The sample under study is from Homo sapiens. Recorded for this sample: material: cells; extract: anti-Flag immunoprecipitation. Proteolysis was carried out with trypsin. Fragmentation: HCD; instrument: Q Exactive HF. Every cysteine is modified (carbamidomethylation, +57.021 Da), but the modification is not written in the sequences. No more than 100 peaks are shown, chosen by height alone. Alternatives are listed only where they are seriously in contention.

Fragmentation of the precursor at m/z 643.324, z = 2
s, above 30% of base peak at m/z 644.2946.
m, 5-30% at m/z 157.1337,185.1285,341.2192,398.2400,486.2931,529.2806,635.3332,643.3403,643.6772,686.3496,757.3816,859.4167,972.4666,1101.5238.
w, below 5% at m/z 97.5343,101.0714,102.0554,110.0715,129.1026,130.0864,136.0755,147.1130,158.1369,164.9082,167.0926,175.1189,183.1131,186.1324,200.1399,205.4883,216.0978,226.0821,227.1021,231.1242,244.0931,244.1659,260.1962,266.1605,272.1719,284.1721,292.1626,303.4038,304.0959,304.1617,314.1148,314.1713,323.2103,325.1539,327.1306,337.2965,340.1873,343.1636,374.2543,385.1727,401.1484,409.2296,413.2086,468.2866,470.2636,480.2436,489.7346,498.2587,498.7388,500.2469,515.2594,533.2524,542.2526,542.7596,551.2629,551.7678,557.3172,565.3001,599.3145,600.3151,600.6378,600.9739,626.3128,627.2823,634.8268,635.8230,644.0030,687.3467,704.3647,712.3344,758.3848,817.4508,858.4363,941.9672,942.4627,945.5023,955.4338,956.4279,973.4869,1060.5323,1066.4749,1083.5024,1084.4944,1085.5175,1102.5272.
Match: AIENTASVSEHK (firm)
Calculated monoisotopic mass: 1284.6310 Da | Share of listed intensity explained: 27% | Bond coverage: 9 of 11 | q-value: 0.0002 | Protein's organism: Homo sapiens | Order not fixed by the main ion series: A1-I2, S9-E10
Fragment annotation:
147.1130 → y1
284.1721 → y2
500.2469 → y4
599.3145 → y5
686.3496 → y6
757.3816 → y7
858.4363 → y8
972.4666 → y9
1101.5238 → y10
551.2629 → y10²⁺
185.1285 → b2
314.1713 → b3
129.1026 → y1-H2O
130.0864 → y1-NH3
266.1605 → y2-H2O
1083.5024 → y10-H2O
542.2526 → y10-H2O²⁺
157.1337 → a2
102.0554 → immonium E
110.0715 → immonium H
158.1369 → a2 isotope
186.1324 → b2 isotope
542.7596 → y10-H2O²⁺ isotope
551.7678 → y10²⁺ isotope
600.3151 → y5 isotope
687.3467 → y6 isotope
758.3848 → y7 isotope
1102.5272 → y10 isotope